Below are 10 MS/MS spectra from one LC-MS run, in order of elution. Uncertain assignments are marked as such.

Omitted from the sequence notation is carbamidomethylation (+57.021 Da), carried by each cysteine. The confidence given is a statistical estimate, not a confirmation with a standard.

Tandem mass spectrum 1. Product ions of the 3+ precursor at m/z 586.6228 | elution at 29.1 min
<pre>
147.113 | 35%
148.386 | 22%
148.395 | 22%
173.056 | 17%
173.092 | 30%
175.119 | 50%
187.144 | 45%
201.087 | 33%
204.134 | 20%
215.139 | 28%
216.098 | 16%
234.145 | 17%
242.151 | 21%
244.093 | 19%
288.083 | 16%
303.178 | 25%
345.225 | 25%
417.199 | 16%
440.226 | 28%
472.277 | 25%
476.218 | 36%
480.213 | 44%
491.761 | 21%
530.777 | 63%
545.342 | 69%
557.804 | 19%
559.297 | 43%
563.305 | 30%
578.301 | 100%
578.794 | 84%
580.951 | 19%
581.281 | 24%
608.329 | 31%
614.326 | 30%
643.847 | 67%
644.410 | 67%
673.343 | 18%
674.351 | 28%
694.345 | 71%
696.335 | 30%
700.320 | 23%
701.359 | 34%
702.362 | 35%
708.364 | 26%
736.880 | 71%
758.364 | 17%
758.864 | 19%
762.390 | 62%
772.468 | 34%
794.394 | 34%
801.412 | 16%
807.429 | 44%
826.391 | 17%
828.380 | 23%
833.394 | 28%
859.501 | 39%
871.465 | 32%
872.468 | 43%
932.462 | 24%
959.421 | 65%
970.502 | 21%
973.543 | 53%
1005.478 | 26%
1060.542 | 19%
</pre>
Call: AKHNEQNELMTDISK
Conf.: 90%
Close rivals: none
Elemental formula: C72H120N22O27S; Neutral mass: 1756.847 Da; Residues the ladder does not order: A1-E8, T11-I13
Fragment ions: y1 147.113 | y2 234.145 | y5 563.305 | y6 694.345 | y7 807.429 | b8^2+ 476.218 | y10-NH3^2+ 581.281 | parent-NH3^3+ 580.951

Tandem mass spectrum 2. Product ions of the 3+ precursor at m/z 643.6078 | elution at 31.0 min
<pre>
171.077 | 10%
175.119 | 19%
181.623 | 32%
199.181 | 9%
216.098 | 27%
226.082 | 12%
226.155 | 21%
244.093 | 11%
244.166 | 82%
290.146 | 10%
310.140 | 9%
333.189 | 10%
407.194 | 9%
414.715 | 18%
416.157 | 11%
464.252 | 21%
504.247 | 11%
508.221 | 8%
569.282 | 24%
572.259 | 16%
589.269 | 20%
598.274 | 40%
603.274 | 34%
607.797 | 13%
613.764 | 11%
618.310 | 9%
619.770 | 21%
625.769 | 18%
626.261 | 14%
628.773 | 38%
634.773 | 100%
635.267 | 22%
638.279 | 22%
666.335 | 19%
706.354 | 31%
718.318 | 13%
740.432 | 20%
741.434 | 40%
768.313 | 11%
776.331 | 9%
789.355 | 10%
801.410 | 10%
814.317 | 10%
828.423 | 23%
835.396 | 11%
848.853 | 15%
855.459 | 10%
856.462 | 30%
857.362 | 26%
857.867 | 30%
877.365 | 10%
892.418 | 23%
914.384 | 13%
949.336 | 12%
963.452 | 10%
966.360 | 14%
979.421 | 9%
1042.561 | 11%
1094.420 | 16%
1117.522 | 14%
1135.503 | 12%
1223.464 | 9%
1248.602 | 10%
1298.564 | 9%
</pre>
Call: TNYDHYGDAGENQGYPK
Conf.: 99%
Close rivals: none
Elemental formula: C83H113N23O31; Organism: Cricetulus griseus; Neutral mass: 1927.802 Da; Residues the ladder does not order: Y3-D4, G7-D8, N12-Q13, G14-Y15, P16-K17
Fragment ions: y2 244.166 | y4 464.252 | y6 706.354 | y7 835.396 | y8 892.418 | y9 963.452 | y11 1135.503 | y12 1298.564 | y13^2+ 718.318 | y15^2+ 857.362 | y16^2+ 914.384 | b2 216.098 | b8 966.360 | b10 1094.420 | b11 1223.464 | y2-H2O 226.155 | y15-NH3^2+ 848.853 | b8-NH3 949.336 | internal-GDA 244.093 | internal-YDH 416.157 | y15^2+ isotope 857.867

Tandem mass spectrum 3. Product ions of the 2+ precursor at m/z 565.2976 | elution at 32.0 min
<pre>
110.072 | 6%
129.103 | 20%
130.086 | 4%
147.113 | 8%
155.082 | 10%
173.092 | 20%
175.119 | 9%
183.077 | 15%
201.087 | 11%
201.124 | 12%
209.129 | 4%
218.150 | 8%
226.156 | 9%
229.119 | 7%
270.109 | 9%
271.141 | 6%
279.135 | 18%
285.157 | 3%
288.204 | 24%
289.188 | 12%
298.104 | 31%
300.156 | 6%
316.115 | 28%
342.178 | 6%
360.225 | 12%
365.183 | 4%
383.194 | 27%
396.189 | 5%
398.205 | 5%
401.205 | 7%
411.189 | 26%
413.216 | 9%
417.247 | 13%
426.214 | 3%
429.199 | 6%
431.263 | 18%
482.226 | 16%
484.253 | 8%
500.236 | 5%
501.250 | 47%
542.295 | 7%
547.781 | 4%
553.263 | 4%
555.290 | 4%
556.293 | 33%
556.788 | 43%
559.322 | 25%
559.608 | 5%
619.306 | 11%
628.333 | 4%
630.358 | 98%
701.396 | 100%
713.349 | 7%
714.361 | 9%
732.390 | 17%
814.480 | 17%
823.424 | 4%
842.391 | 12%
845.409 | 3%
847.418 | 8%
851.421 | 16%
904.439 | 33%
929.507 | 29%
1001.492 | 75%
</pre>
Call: EADLAAQAAAAK
Conf.: 99%
Close rivals: none
Elemental formula: C47H80N14O18; Organism: Cricetulus griseus; Neutral mass: 1128.581 Da; Residues the ladder does not order: E1-A2
Fragment ions: y1 147.113 | y2 218.150 | y3 289.188 | y4 360.225 | y5 431.263 | y6 559.322 | y7 630.358 | y8 701.396 | y9 814.480 | y10 929.507 | b2 201.087 | b3 316.115 | b4 429.199 | b5 500.236 | y1-H2O 129.103 | y1-NH3 130.086 | y2-NH3 201.124 | y6-NH3 542.295 | b2-H2O 183.077 | b3-H2O 298.104 | b4-H2O 411.189 | b5-H2O 482.226 | b6-H2O 553.263 | a2 173.092 | a4 401.205 | parent-H2O^2+ 556.293 | parent-NH3^2+ 556.788 | internal-DL 229.119 | internal-AAQ 271.141 | internal-AAAA 285.157 | internal-ADL 300.156 | internal-AAQA 342.178

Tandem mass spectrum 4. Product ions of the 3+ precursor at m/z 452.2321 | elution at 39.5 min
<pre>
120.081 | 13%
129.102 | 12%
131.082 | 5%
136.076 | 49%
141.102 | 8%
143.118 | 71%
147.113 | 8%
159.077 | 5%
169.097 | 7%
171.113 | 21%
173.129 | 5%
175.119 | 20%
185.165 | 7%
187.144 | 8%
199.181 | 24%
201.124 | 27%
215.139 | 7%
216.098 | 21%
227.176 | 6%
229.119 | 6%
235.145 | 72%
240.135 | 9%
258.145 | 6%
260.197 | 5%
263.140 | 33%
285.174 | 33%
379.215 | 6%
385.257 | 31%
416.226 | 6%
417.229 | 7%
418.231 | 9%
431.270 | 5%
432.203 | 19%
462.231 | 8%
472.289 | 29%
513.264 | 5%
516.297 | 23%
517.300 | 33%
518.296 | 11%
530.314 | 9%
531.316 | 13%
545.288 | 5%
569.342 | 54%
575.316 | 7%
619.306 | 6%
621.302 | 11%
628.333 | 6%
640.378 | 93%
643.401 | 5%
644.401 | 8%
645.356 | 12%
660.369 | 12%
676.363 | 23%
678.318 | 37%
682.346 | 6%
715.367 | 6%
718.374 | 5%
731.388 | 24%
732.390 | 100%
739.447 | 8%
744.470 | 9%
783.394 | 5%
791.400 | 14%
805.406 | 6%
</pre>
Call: ISELETHIPCR
Conf.: 90%
Close rivals: none
Elemental formula: C57H95N17O19S; Neutral mass: 1353.674 Da; Residues the ladder does not order: L4-E5, P9-C10
Fragment ions: y1 175.119 | y3 432.203 | y4 545.288 | y5 682.346 | y6 783.394 | y8^2+ 513.264 | y10^2+ 621.302 | b2 201.124 | a2 173.129
Probable co-eluting peptide: GISQMPLR (2+), giving b2 171.113 | b3 258.145 | y3 385.257 | y4 516.297 | y6 731.388

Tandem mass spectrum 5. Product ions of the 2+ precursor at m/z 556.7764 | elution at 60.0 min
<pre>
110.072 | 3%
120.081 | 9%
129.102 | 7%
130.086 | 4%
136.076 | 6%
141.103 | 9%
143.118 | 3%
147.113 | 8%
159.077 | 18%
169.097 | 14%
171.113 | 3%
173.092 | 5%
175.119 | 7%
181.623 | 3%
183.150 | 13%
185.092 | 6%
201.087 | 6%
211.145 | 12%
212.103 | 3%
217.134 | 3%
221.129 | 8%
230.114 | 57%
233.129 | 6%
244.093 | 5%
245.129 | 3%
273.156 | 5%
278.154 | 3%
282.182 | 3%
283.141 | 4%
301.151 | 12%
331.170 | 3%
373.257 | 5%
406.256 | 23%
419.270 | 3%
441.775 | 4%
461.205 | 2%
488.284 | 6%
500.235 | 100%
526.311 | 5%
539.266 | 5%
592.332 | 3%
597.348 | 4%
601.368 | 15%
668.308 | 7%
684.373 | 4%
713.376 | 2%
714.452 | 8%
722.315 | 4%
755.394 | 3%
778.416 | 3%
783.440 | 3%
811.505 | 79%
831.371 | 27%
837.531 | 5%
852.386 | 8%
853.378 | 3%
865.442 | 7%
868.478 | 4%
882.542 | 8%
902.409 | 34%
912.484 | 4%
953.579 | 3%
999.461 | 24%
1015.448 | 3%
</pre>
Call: IPAYENFMK
Conf.: 99%
Close rivals: none
Elemental formula: C52H77N11O14S; Organism: Cricetulus griseus; Neutral mass: 1111.538 Da; Residues the ladder does not order: N6-F7
Fragment ions: y1 147.113 | y2 278.154 | y4 539.266 | y5 668.308 | y6 831.371 | y7 902.409 | y8 999.461 | y8^2+ 500.235 | b2 211.145 | b3 282.182 | y1-H2O 129.102 | y1-NH3 130.086 | a2 183.150 | internal-PAYE 461.205 | internal-PAYENF 722.315 | imm. F 120.081 | imm. Y 136.076
Probable co-eluting peptide: TGAAPIIDVVR (2+), giving b2 159.077 | y1 175.119 | b3 230.114 | b4 301.151 | y3 373.257 | y4 488.284 | y5 601.368 | y6 714.452 | y7 811.505 | y8 882.542 | y9 953.579

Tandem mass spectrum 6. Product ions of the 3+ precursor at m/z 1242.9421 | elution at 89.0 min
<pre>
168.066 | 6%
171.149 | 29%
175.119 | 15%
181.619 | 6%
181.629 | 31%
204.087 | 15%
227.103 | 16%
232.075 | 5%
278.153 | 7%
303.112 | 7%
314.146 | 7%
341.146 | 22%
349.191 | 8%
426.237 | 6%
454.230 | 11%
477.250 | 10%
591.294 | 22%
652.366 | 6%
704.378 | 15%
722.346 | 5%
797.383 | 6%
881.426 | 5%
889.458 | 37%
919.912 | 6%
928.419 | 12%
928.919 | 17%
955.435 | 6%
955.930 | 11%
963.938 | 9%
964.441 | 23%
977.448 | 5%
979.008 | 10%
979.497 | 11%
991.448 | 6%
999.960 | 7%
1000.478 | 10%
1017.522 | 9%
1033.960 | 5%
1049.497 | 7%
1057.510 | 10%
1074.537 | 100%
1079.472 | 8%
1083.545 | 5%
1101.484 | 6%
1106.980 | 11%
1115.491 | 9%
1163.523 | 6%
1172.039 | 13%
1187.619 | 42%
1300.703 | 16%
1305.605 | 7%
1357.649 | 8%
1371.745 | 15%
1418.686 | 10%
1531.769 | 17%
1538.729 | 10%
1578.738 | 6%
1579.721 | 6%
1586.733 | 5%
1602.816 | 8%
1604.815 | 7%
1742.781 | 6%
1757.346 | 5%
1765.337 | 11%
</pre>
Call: VVPENLGLQEGTHELCYNAACALIGQGQLNQAMK
Conf.: 90%
Close rivals: none
Elemental formula: C158H256N46O52S3; Neutral mass: 3725.804 Da; Residues the ladder does not order: V1-L6, G7-A19, G27-Q28, M33-K34
Fragment ions: y2 278.153 | y3 349.191 | y4 477.250 | y5 591.294 | y6 704.378 | y8 889.458 | y9 1017.522 | y10 1074.537 | y11 1187.619 | y12 1300.703 | y13 1371.745 | y14 1531.769 | y15 1602.816 | b6 652.366 | y9-NH3 1000.478 | y10-NH3 1057.510 | a2 171.149 | internal-PE 227.103 | internal-AC 232.075 | internal-AAC 303.112 | internal-QGQ 314.146 | internal-PEN 341.146 | internal-PENL 454.230

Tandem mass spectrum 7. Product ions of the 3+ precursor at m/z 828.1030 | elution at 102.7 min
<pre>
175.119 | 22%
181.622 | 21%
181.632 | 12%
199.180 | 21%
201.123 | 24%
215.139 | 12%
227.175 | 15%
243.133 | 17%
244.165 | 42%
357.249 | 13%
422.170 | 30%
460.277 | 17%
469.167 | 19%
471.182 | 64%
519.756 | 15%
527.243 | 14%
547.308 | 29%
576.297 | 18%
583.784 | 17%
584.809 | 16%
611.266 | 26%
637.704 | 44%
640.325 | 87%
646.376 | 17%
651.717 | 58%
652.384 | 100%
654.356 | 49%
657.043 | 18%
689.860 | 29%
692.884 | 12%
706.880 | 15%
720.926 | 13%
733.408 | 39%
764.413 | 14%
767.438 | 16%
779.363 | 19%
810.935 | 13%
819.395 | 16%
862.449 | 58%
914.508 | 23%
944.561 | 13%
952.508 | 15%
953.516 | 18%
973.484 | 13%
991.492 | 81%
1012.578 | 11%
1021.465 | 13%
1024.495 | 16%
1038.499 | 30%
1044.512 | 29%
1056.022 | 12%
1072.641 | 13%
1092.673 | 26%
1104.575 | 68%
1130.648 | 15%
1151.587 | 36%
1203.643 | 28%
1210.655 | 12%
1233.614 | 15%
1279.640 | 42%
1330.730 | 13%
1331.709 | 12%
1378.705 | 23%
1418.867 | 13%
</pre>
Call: LLQQAMHTDIQVLEESVSALEK
Conf.: 99%
Close rivals: none
Elemental formula: C107H180N28O37S; Neutral mass: 2481.287 Da; Residues the ladder does not order: Q3-D9, A19-K22
Fragment ions: y4 460.277 | y5 547.308 | y6 646.376 | y7 733.408 | y8 862.449 | y9 991.492 | y10 1104.575 | y11 1203.643 | y12 1331.709 | b2 227.175 | b9 1038.499 | b9^2+ 519.756 | b10 1151.587 | b10^2+ 576.297 | b11 1279.640 | b11^2+ 640.325 | b12 1378.705 | b12^2+ 689.860 | y9-H2O 973.484 | y19-NH3^2+ 1056.022 | a2 199.180 | internal-LE-CO 215.139 | internal-LE 243.133

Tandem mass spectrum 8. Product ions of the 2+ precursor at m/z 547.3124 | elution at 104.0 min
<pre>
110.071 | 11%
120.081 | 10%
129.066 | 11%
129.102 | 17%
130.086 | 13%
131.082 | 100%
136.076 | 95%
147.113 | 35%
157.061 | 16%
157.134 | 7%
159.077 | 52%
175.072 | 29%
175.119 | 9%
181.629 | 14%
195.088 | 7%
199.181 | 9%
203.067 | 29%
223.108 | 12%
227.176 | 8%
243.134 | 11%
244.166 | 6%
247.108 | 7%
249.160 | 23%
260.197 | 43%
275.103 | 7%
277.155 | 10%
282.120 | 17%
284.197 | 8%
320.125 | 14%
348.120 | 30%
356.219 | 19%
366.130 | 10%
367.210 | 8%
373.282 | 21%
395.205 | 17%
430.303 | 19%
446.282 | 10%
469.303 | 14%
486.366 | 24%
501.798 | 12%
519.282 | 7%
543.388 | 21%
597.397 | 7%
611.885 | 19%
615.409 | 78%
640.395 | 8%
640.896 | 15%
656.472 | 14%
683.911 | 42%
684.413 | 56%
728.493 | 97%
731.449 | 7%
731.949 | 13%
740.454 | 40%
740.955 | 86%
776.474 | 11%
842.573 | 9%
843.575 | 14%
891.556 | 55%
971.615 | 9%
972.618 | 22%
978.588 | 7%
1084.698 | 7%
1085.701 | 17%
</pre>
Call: RYYHTLIK
Conf.: 60%
Close rivals: SSGRFLWIK - 5%
Different peptides fit this precursor.
Neutral mass: 1092.610 Da
Fragment ions, assuming the first: y1 147.113 | y2 260.197 | y3 373.282 | y1-H2O 129.102 | y1-NH3 130.086 | imm. H 110.071 | imm. Y 136.076
Probable co-eluting peptide: SALSGHLESVILGLLK (3+), giving b2 159.077 | y4 430.303 | y5 543.388 | y6 656.472 | y8 842.573 | y9 971.615 | y10 1084.698

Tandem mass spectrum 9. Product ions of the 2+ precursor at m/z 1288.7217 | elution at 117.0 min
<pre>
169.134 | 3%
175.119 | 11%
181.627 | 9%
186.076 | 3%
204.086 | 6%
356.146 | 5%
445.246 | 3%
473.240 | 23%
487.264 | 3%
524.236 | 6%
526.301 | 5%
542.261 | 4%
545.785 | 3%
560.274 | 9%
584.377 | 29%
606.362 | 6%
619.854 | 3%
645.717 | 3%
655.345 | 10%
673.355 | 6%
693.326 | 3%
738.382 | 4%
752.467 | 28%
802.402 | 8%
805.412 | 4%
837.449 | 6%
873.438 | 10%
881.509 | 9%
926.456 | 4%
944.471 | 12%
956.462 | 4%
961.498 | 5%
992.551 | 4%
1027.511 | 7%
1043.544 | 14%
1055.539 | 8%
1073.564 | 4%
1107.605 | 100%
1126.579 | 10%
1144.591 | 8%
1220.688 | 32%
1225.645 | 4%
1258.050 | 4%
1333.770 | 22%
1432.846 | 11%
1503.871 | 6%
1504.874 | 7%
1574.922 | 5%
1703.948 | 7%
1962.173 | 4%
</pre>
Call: TVPVFESIEAAVLLPEEPAPALGVK
Conf.: 90%
Close rivals: none
Elemental formula: C120H194N26O36; Neutral mass: 2575.429 Da; Residues the ladder does not order: T1-E6, S7-I8, P15-E16, P18-A19, P20-K25
Fragment ions: y6 584.377 | y8 752.467 | y9 881.509 | y11 1107.605 | y12 1220.688 | y13 1333.770 | y14 1432.846 | y15 1503.871 | y16 1574.922 | y17 1703.948 | b6 673.355 | b10 1073.564 | b11 1144.591 | y10-H2O 992.551 | b5-H2O 526.301 | b6-H2O 655.345 | b10-H2O 1055.539 | b11-H2O 1126.579 | b12-H2O 1225.645 | internal-PEE 356.146 | internal-PVFE 473.240 | internal-PEEPA 524.236 | internal-PVFES 560.274 | y15 isotope 1504.874

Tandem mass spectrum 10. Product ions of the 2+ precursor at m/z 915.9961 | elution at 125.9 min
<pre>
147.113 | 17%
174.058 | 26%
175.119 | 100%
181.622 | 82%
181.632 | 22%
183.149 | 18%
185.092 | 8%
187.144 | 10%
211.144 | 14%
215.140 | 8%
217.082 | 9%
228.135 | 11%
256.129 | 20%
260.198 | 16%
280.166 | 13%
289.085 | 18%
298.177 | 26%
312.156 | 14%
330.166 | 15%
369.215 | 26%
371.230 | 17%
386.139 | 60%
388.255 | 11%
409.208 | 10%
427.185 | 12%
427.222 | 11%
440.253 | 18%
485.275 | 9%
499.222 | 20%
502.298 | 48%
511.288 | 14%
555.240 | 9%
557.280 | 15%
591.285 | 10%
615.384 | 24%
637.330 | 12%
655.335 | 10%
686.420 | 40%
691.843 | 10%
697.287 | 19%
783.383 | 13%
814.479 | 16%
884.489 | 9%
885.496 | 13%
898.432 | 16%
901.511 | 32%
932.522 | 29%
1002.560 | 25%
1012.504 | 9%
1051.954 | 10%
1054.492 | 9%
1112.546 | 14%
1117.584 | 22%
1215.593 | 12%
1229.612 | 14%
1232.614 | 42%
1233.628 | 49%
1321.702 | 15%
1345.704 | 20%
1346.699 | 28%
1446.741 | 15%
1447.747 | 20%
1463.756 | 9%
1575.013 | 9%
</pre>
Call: (+42.01)-AAALAASGMLPTADLFLR
Conf.: 90%
Close rivals: none
Elemental formula: C82H135N21O24S; Neutral mass: 1829.978 Da; Residues the ladder does not order: A1-A2, S7-G8, M9-L10, P11-L17
Fragment ions: y1 175.119 | y8 932.522 | b2 185.092 | b3 256.129 | b4 369.215 | b5 440.253 | b6 511.288 | b8 655.335 | b8-H2O 637.330 | a3 228.135

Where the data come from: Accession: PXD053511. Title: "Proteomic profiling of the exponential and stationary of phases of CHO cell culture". The origin of the sample is Cricetulus griseus. Experimental condition: strain: CHO-K1GS (non-antibody producing); material: cell pellet; medium: CD FortiCHO with 4 mM L-glutamine; treatment: cycloheximide before harvest; dose: 100 µg/ml for 5 min; time: 96 h (exponential phase). Peptides were generated by digestion with trypsin. Instrument: Orbitrap Eclipse (fragmentation by HCD).